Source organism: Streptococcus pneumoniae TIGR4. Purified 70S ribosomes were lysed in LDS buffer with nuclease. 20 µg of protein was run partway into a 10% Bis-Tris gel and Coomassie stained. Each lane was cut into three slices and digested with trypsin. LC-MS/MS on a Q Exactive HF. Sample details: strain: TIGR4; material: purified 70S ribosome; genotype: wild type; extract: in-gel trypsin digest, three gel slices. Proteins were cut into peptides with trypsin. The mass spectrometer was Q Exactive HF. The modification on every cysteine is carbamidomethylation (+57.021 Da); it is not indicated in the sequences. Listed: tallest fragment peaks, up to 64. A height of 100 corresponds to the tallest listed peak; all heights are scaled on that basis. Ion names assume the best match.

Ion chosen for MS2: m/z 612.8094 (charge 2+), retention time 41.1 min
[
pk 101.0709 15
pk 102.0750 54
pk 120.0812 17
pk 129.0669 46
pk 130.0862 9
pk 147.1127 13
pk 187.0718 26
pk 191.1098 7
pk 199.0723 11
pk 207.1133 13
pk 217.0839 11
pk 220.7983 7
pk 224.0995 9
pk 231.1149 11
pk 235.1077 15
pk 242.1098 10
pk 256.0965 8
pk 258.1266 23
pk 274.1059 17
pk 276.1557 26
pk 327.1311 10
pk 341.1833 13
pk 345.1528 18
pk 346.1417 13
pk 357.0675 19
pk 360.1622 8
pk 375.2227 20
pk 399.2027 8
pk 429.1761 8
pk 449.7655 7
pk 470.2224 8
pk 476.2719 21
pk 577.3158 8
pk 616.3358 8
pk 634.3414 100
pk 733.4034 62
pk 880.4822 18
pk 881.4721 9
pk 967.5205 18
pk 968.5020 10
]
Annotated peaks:
y1 147.1127
y2 276.1557
y3 375.2227
y4 476.2719
y5 577.3158
y6 634.3414
y7 733.4034
y8 880.4822
y9 967.5205
b2 129.0669
y1-NH3 130.0862
y6-H2O 616.3358
b4-H2O 327.1311
a2 101.0709
internal GE 187.0718
internal ES-H2O 199.0723
internal SF-CO 207.1133
internal ES 217.0839
internal SF 235.1077
internal GES 274.1059
Imm-F 120.0812
Best candidate: AGESFVGTTVEK - 0.99
Mods: none | Precursor mass error: +0.7 ppm | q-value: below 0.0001 | Neutral mass: 1223.604 Da | Order not shown by the fragments: A1-G2